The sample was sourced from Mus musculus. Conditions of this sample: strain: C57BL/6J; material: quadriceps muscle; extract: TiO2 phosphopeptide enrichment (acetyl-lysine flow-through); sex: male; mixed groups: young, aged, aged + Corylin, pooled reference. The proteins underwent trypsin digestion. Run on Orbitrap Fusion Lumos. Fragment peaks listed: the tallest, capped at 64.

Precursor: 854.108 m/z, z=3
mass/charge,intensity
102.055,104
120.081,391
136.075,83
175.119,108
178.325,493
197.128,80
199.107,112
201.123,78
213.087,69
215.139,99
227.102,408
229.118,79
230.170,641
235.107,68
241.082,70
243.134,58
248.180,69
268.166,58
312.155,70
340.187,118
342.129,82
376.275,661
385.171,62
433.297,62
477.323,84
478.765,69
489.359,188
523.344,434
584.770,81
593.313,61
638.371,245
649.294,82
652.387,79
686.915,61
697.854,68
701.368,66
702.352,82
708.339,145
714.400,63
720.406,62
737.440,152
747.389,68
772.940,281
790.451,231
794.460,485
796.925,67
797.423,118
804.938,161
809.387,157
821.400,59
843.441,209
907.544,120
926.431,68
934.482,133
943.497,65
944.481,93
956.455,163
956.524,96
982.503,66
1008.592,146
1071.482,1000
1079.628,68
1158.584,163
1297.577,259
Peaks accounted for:
376.275: y1+ +K(+229.16)
523.344: y2+ +F
638.371: y3+ +D
737.440: y4+ +V
794.460: y5+ +G
907.544: y6+ +I
1008.592: y7+ +T
1079.628: y8+ +A
593.313: b3+ +(+229.16)-FTD
708.339: b4+ +D
809.387: b5+ +T
956.455: b6+ +F
1071.482: b7+ +D
1297.577: b9+ +PE
720.406: y4-NH3+
197.128: int. TI-H2O
199.107: int. PE-CO
213.087: int. DP
215.139: int. TI
227.102: int. PE
243.134: int. EL
340.187: int. PEL
342.129: int. DPE
102.055: imm(E)
120.081: imm(F)
230.170: cleaved tag
Top hit: (+229.16)-FTDDTFDPELAATIGVDFK(+229.16)
ID confidence: probable
PTMs: a TMT 6/10/11-plex tag on the N-terminus and a TMT 6/10/11-plex tag on K19
Explained intensity: 61%
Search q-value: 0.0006
Protein's organism: Mus musculus
Measured neutral mass: 2559.302 Da